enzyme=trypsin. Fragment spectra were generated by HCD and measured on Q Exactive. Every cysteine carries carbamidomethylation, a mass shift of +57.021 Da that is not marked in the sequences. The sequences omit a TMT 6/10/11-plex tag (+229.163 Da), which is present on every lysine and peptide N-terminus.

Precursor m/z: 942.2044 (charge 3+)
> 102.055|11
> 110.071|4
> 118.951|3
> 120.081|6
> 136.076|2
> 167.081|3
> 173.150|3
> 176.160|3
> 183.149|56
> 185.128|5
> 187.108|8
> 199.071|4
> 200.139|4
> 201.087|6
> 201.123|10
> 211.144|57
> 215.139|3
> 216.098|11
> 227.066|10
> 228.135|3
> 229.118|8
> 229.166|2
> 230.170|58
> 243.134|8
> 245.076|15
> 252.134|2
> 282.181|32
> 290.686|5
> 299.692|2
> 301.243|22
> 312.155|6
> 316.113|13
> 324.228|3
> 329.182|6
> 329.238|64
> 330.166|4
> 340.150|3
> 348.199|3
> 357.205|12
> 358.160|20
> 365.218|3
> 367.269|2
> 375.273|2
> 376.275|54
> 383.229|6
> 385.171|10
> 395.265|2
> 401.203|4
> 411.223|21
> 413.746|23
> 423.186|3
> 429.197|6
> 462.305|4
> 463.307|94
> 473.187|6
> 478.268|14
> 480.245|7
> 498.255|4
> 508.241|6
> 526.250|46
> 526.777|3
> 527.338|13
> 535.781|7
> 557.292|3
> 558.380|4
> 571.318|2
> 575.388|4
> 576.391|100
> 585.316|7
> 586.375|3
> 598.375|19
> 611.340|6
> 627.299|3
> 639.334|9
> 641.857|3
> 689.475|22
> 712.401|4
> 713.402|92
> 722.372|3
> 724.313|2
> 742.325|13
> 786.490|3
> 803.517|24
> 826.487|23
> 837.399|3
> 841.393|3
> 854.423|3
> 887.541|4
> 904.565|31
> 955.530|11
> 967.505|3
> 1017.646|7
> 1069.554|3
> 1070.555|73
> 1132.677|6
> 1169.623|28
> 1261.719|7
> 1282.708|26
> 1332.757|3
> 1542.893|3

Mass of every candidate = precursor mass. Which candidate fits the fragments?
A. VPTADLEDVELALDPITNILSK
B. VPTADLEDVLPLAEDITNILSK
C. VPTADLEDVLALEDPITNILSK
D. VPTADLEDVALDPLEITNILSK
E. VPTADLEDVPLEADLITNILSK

B = VPTADLEDVLPLAEDITNILSK. Matched b and y ions: 15 for A, 20 for B, 17 for C, 15 for D and 15 for E.

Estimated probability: 0.99
Assignments: 102.055 -> imm E | 183.149 -> internal LP-CO | 185.128 -> internal LA | 200.139 -> internal NI-CO | 201.087 -> internal AE | 201.123 -> internal LS | 211.144 -> internal LP | 215.139 -> internal IT | 216.098 -> internal TN | 227.066 -> internal ED-H2O | 228.135 -> internal NI | 229.118 -> internal DL | 230.170 -> tag ion | 243.134 -> internal LE | 245.076 -> internal ED | 282.181 -> internal PLA | 301.243 -> a1 | 312.155 -> internal DIT-H2O | 316.113 -> internal AED | 324.228 -> internal LPL | 329.182 -> internal ITN | 329.238 -> b1 | 330.166 -> internal DIT | 340.150 -> internal DLE-H2O | 358.160 -> internal DLE | 376.275 -> y1 | 385.171 -> internal PTAD | 395.265 -> internal LPLA | 401.203 -> internal TADL | 411.223 -> internal PLAE | 429.197 -> internal ADLE | 463.307 -> y2 | 473.187 -> internal DLED | 498.255 -> internal PTADL | 526.250 -> internal PLAED | 527.338 -> b3 | 558.380 -> y3-H2O | 576.391 -> y3 | 598.375 -> b4 | 627.299 -> internal PTADLE | 639.334 -> internal PLAEDI | 689.475 -> y4 | 713.402 -> b5 | 786.490 -> y5-NH3 | 803.517 -> y5 | 826.487 -> b6 | 887.541 -> y6-NH3 | 904.565 -> y6 | 955.530 -> b7 | 1017.646 -> y7 | 1070.555 -> b8 | 1132.677 -> y8 | 1169.623 -> b9 | 1261.719 -> y9 | 1282.708 -> b10 | 1332.757 -> y10 | 1542.893 -> y12